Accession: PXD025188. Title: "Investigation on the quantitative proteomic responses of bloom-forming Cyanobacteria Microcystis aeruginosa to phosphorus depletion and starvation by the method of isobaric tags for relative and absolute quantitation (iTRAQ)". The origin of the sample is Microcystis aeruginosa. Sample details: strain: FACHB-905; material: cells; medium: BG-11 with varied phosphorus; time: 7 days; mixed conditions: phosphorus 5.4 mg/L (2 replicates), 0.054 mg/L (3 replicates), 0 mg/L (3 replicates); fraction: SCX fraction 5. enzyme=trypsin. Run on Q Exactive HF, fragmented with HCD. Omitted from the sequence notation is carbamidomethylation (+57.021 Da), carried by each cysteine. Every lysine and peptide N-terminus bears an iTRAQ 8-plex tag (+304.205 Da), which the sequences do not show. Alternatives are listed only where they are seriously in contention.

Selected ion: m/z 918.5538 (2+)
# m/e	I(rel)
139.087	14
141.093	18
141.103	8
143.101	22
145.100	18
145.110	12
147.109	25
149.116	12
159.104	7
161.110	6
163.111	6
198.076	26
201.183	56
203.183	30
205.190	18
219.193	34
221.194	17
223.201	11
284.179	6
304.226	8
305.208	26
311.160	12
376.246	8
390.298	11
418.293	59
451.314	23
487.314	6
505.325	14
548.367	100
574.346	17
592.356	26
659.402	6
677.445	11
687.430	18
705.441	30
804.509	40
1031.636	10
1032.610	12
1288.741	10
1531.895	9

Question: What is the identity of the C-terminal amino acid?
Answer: Residue: lysine (K).

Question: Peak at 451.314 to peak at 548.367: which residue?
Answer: The spacing of 97.053 matches proline (P), whose residue mass is 97.053.

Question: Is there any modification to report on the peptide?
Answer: No, there is none to report.

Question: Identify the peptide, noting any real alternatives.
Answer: LSSIVLNQEPK (confidence 99%)

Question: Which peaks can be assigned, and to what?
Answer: 305.208 is whole tag | 390.298 is a1+ | 418.293 is b1+ | 451.314 is y1+ | 487.314 is b2-H2O+ | 505.325 is b2+ | 548.367 is y2+ | 574.346 is b3-H2O+ | 592.356 is b3+ | 659.402 is y3-H2O+ | 677.445 is a4+ | 687.430 is b4-H2O+ | 705.441 is b4+ | 804.509 is b5+ | 1031.636 is b7+ | 1288.741 is b9+

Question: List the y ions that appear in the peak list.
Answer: y1 and y2.

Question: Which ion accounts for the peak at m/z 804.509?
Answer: Peak m/z 804.509 -> b5+: the first 5 residues (LSSIV), charge 1+.

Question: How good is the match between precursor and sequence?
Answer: The theoretical m/z is 918.5562, which gives an error of -2.6 ppm.